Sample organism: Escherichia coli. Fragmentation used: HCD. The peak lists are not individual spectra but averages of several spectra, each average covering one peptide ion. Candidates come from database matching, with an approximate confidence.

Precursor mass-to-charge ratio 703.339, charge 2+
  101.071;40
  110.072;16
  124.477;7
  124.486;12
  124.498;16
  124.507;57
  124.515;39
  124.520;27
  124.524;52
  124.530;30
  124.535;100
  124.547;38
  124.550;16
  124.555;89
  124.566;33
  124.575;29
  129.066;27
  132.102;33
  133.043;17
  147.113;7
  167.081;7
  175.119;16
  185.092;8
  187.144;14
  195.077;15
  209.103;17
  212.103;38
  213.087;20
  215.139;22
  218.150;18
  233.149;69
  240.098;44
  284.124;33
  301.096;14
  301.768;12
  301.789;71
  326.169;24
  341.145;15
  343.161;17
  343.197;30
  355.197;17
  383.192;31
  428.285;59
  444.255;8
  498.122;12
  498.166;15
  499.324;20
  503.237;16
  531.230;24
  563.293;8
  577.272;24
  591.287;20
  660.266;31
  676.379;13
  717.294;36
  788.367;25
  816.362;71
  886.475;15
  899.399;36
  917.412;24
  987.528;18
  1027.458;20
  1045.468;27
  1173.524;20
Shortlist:
  Q[Gln->pyro-Glu]QPGHEGVTQQTL: 0.99
Mods: cyclisation to pyroglutamate on Q1 | Elemental formula: C59H92N18O22 | Calculated monoisotopic mass: 1404.6634 Da | Intensity explained: 36% | Protein's organism: Escherichia coli | Stretches of unproven order: Q1-Q2, P3-H5
Fragment assignments:
b8: 816.36
y2: 233.15
b2: 240.10
Imm-Q: 101.07
a2: 212.10
b9-H2O: 899.40
b7: 717.29
y1: 132.10
b6: 660.27
y3-H2O: 343.20
b10: 1045.47
a8: 788.37
b9: 917.41
internal PGHEGV: 577.27
b5: 531.23
y2-H2O: 215.14
b11: 1173.52
b10-H2O: 1027.46
a5: 503.24
Imm-H: 110.07